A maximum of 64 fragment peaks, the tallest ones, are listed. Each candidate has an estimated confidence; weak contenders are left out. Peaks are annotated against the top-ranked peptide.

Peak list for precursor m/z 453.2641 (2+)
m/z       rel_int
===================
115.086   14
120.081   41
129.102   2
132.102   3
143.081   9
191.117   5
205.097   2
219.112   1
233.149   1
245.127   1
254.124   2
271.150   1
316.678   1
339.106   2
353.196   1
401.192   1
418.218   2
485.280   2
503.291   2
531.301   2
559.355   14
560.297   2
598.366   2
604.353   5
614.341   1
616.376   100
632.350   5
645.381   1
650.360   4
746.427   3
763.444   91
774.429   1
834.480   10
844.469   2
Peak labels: y6+ 616.38, y7+ 763.44, Imm-F 120.08, y5+ 559.36, a2+ 115.09, y8+ 834.48, b2+ 143.08, internal-AF-CO 191.12, y1+ 132.10, a8+ 746.43, y6-H2O+ 598.37, internal-FG 205.10, b8+ 774.43, internal-AF 219.11
Best candidate: AAFGLARSL
Certainty: medium
Also possible: AAFIQRLS [very low]
Observed mass: 904.514 Da

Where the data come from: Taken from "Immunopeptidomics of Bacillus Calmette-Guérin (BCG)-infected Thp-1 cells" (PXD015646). The study looks for mycobacterial peptides presented by HLA molecules on THP-1 macrophages infected with BCG, to find new tuberculosis vaccine antigens. HLA class I (W6/32) peptides were eluted from infected cells under several conditions (live or heat-killed BCG, with or without IFN-gamma plus anti-IL10, harvested at 1 or 7 days). Each sample was split into two HPLC fraction pools. The peptides were analyzed without enzymatic digestion. The spectra were recorded on Orbitrap Fusion Lumos.